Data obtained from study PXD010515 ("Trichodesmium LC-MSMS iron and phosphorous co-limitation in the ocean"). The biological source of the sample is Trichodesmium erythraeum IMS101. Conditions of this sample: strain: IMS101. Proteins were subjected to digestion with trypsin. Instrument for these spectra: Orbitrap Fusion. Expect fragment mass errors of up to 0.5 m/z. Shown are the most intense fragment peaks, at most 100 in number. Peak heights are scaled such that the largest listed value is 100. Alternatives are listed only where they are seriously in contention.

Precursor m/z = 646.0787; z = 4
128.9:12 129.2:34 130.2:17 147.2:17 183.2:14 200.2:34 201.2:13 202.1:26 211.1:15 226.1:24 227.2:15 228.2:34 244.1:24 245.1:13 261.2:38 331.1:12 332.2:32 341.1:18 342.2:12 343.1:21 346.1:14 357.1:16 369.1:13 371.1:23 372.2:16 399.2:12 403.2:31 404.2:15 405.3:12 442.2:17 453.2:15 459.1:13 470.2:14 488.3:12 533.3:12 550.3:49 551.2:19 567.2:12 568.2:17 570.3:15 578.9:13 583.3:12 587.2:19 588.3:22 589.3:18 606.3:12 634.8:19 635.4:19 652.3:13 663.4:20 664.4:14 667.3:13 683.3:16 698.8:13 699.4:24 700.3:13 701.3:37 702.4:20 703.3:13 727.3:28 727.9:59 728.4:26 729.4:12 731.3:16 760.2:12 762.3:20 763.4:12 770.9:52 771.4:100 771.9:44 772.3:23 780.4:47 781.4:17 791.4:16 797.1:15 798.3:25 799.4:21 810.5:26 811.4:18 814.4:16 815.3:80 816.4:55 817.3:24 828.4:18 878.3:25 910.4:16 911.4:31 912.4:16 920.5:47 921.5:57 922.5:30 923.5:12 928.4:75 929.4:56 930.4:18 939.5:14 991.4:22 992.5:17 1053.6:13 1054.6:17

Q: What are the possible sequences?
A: LNGGKDDDLLSGGASQDKFIFAANK
Conf.: 99%

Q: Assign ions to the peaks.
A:
m/z 771.4: y15++
m/z 815.3: b8
m/z 928.4: b9
m/z 727.9: y14++
m/z 921.5: y8-NH3
m/z 929.4: b9 isotope
m/z 550.3: y5
m/z 920.5: y8-H2O
m/z 261.2: y2
m/z 701.3: b15++
m/z 129.2: y1-H2O
m/z 228.2: b2
m/z 200.2: a2
m/z 332.2: y3
m/z 911.4: b9-NH3
m/z 403.2: y4
m/z 922.5: y8-NH3 isotope
m/z 810.5: y7
m/z 798.3: b8-NH3
m/z 244.1: y2-NH3
m/z 663.4: y6
m/z 551.2: y5 isotope
m/z 568.2: b6-NH3
m/z 147.2: y1
m/z 912.4: b9-NH3 isotope
m/z 910.4: b9-H2O
m/z 683.3: b7-NH3
m/z 211.1: b2-NH3
m/z 453.2: b5-NH3
m/z 470.2: b5
m/z 698.8: y13++
m/z 1053.6: y9
m/z 533.3: y5-NH3

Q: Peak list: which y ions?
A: y1, y2, y3, y4, y5, y6, y7, y9, y13, y14 and y15.

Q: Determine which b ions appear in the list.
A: b2, b5, b8, b9 and b15.

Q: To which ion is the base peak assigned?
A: m/z 771.4 corresponds to y15++, i.e. the last 15 residues (SGGASQDKFIFAANK), charge 2+.